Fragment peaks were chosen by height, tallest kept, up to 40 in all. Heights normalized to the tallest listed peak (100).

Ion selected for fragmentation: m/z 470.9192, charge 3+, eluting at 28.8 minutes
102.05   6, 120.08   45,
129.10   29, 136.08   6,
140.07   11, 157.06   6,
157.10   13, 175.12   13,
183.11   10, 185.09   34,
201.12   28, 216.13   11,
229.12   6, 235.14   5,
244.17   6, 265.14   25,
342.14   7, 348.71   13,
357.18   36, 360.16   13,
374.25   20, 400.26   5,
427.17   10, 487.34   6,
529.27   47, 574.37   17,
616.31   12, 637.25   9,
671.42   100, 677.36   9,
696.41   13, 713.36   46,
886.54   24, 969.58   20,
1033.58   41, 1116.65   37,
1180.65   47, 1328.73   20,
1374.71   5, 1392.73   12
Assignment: ETFM[Oxidation]SKPSIAKR
Confidence in the match: 0.99
Modifications: oxidation on M4
Molecular formula: C61H103N17O19S
Precursor error: +1.5 ppm
Bond coverage: 9 of 11
Stretches of unproven order: E1-T2, A10-K11
Marked peaks:
102.05   6 [a1], 120.08   45 [imm(F)],
129.10   29 [unassigned], 136.08   6 [unassigned],
140.07   11 [unassigned], 157.06   6 [unassigned],
157.10   13 [int. PS-28], 175.12   13 [y1],
183.11   10 [int. SI-18], 185.09   34 [int. PS],
201.12   28 [int. SI], 216.13   11 [int. SK],
229.12   6 [unassigned], 235.14   5 [unassigned],
244.17   6 [unassigned], 265.14   25 [unassigned],
342.14   7 [unassigned], 348.71   13 [unassigned],
357.18   36 [unassigned], 360.16   13 [b3-18],
374.25   20 [y3], 400.26   5 [y7^2],
427.17   10 [unassigned], 487.34   6 [y4],
529.27   47 [unassigned], 574.37   17 [y5],
616.31   12 [unassigned], 637.25   9 [unassigned],
671.42   100 [y6], 677.36   9 [unassigned],
696.41   13 [unassigned], 713.36   46 [unassigned],
886.54   24 [y8], 969.58   20 [y9-64],
1033.58   41 [y9], 1116.65   37 [y10-64],
1180.65   47 [y10], 1328.73   20 [unassigned],
1374.71   5 [unassigned], 1392.73   12 [unassigned]

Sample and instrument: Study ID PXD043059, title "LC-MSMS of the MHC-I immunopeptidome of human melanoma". In terms of species, the sample is from Homo sapiens. Sample conditions: extract: MHC class I immunoprecipitated peptides. Protease treatment was omitted before the peptides were measured. Acquisition instrument: orbitrap.